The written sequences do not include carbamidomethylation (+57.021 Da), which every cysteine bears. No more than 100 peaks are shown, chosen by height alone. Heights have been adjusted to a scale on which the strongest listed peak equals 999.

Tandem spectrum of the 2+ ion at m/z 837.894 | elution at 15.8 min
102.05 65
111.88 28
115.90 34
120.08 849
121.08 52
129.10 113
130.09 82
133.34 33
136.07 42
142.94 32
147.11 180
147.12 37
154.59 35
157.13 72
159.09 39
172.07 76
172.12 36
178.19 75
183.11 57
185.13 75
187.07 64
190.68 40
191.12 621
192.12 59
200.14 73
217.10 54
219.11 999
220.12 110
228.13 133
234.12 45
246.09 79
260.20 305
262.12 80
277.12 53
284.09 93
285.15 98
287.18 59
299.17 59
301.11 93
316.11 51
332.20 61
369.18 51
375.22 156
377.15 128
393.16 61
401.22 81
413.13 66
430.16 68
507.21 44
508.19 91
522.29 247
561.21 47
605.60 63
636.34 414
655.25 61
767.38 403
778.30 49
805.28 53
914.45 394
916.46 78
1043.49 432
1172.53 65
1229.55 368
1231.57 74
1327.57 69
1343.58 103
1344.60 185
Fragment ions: 147.11 -> y1, 260.20 -> y2, 375.22 -> y3, 522.29 -> y4, 636.34 -> y5, 767.38 -> y6, 914.45 -> y7, 1043.49 -> y8, 1172.53 -> y9, 1229.55 -> y10, 1343.58 -> y11, 219.11 -> b2, 332.20 -> b3, 129.10 -> y1-H2O, 130.09 -> y1-NH3, 191.12 -> a2, 157.13 -> int(AL-CO), 172.07 -> int(NG), 185.13 -> int(AL), 187.07 -> int(GE), 200.14 -> int(LN-CO), 228.13 -> int(LN), 234.12 -> int(NF-CO), 246.09 -> int(MN), 262.12 -> int(NF), 277.12 -> int(EF), 285.15 -> int(LNG), 299.17 -> int(ALN), 301.11 -> int(NGE), 316.11 -> int(GEE), 377.15 -> int(NFD), 393.16 -> int(FMN), 430.16 -> int(NGEE), 508.19 -> int(MNFD), 102.05 -> imm. E, 120.08 -> imm. F, 121.08 -> imm. F isotope, 192.12 -> a2 isotope, 220.12 -> b2 isotope
Peptide call: FALNGEEFMNFDLK, 0.99
PTMs: none; Molecular formula: C77H111N17O23S; Monoisotopic mass: 1673.7759 Da; Cleavages seen: 12 of 13; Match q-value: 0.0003; Order taken from the database: F1-A2

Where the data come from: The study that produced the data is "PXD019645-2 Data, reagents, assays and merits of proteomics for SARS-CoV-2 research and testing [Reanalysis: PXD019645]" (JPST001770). Enzymatic digestion was performed using trypsin. Mass spectrometer: Orbitrap Fusion Lumos.